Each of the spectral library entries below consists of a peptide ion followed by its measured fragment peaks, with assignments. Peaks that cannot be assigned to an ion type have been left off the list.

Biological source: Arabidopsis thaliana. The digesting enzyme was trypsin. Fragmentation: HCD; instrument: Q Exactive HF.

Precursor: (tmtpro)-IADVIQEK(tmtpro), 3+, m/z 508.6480
101.0714 8 immonium Q
102.0554 1 immonium E
187.0718 1 int AD
226.1642 1 y(1)(2+)
230.1137 2 int QE-CO
240.0981 2 int QE-H2O
242.1503 2 int IQ
258.1083 1 int QE
281.6795 3 y(2)-H2O(2+)
305.2141 7 intact tag
345.7090 8 y(3)-H2O(2+)
390.3034 4 a(1)
418.2984 14 b(1)
451.3199 29 y(1)
489.3356 7 b(2)
562.3519 5 y(2)-H2O
580.3627 18 y(2)
604.3625 100 b(3)
675.4359 7 a(4)
690.4091 3 y(3)-H2O
691.3945 11 y(3)-NH3
703.4307 41 b(4)
708.4208 9 y(3)
816.5147 4 b(5)
Conf.: very strong

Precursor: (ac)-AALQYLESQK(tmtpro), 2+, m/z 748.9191
101.0713 13 immonium Q
102.0553 7 immonium E
136.0756 34 immonium Y
157.1334 11 int AL-CO
185.0920 51 b(2)
185.1283 15 int AL
216.0976 5 int SQ
242.1497 39 int LQ
243.1337 5 int LE
249.1594 9 int YL-CO
264.1339 12 int QY-CO
270.1809 45 a(3)
277.1547 5 int YL
292.1272 10 int QY
298.1754 100 b(3)
305.2137 24 intact tag
313.1864 17 int ALQ
405.2122 10 int LQY
426.2339 25 b(4)
451.3191 96 y(1)
562.3521 8 y(2)-NH3
579.3778 17 y(2)
589.2974 17 b(5)
666.4095 41 y(3)
795.4518 27 y(4)
908.5353 15 y(5)
1071.5984 6 y(6)
Conf.: very strong

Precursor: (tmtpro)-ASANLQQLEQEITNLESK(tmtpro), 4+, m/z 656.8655
101.0714 21 immonium Q
102.0554 17 immonium E
197.1286 8 int IT-H2O
200.1394 7 int NL-CO
215.1389 10 int IT
216.0978 10 int TN
225.1234 5 int LE-H2O
228.1342 5 int NL
240.0979 20 int EQ-H2O
242.1501 9 int LQ
243.1341 10 int LE
257.1245 7 int QQ
258.1085 17 int EQ
305.2141 10 intact tag
329.1821 4 int ITN
353.1818 9 int QLE-H2O
369.1404 8 int EQE-H2O
371.1919 11 int QLE
376.2513 15 b(1)
387.1503 6 int EQE
451.3195 50 y(1)
463.2833 18 b(2)
500.2346 5 int LEQE
534.3206 24 b(3)
538.3519 77 y(2)
620.3691 6 a(4)
648.3630 100 b(4)
667.3941 39 y(3)
733.4526 6 a(5)
761.4468 32 b(5)
780.4771 8 y(4)
889.5050 21 b(6)
894.5206 5 y(5)
995.5701 7 y(6)
1017.5646 10 b(7)
Conf.: very strong

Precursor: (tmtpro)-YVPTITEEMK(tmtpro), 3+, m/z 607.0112
102.0555 15 immonium E
104.0534 7 immonium M
136.0759 20 immonium Y
171.1129 4 int PT-CO
181.0974 11 int PT-H2O
197.1287 8 int VP
199.1079 11 int PT
203.1028 13 int TE-CO
213.0869 6 int TE-H2O
215.1392 4 int TI
231.0979 16 int TE
241.0822 5 int EE-H2O
259.0927 4 int EE
305.2143 19 intact tag
360.1404 5 int TEE
440.2830 8 a(1)
451.3199 92 y(1)
468.2780 52 b(1)
539.3524 11 a(2)
567.3465 100 b(2)
582.3610 36 y(2)
693.3911 4 y(3)-H2O
711.4028 17 y(3)
737.4519 4 a(4)
747.4362 26 b(4)-H2O
765.4465 40 b(4)
840.4454 6 y(4)
878.5317 5 b(5)
941.4927 6 y(5)
Conf.: very strong

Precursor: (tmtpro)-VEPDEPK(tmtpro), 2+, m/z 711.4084
305.2142 35 intact tag
342.1283 3 int EPD
376.2884 16 a(1)
404.2828 37 b(1)
439.1798 2 int PDEP
451.3199 100 y(1)
505.3300 8 a(2)
533.3258 43 b(2)
548.3730 64 y(2)
659.4041 14 y(3)-H2O
677.4155 17 y(3)
745.4052 19 b(4)
792.4451 4 y(4)
874.4458 20 b(5)
889.4943 33 y(5)
Conf.: very strong